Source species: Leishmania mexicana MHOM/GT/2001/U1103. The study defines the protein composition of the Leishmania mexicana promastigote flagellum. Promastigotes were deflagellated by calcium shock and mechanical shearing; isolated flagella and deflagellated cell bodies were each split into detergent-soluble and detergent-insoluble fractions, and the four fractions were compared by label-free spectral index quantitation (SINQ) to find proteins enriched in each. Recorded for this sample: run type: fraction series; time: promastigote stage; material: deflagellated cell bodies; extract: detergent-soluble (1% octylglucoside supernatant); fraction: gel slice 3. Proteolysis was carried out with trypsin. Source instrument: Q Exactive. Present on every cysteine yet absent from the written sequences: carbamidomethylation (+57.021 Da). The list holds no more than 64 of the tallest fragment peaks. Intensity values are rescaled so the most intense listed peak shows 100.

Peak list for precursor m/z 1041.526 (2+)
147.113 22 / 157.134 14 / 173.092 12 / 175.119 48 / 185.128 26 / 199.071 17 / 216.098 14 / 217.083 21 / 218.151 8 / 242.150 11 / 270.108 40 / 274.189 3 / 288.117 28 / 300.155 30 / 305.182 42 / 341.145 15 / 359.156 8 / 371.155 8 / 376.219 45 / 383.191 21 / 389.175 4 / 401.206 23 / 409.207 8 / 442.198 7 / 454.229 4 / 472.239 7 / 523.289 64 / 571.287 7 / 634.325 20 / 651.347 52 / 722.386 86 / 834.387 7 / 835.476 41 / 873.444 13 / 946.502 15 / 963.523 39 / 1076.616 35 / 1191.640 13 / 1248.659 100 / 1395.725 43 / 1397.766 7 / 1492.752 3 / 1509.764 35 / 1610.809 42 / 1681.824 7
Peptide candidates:
#1 LADTATNFGDIQLAQFASAK 0.99
Formula: C92H144N24O31
Explained intensity: 89%
From protein: Coatomer subunit alpha (LMXM_33_4310, E9B5M6)
Order not shown by the fragments: L1-A2
Explained peaks:
ion	m/z
y(1)	147.113
y(2)	218.151
y(3)	305.182
y(4)	376.219
y(5)	523.289
y(6)	651.347
y(7)	722.386
y(8)	835.476
y(9)	963.523
y(10)	1076.616
y(11)	1191.640
y(12)	1248.659
y(13)	1395.725
y(14)	1509.764
y(15)	1610.809
y(16)	1681.824
b(2)	185.128
b(3)	300.155
b(4)	401.206
b(5)	472.239
b(8)	834.387
y(6)-NH3	634.325
y(9)-NH3	946.502
y(14)-NH3	1492.752
b(4)-H2O	383.191
b(5)-H2O	454.229
a(2)	157.134
internal-TA	173.092
internal-DT-H2O	199.071
internal-TN	216.098
internal-DT	217.083
internal-IQ	242.150
internal-ADT-H2O	270.108
internal-ADT	288.117
internal-ADTA	359.156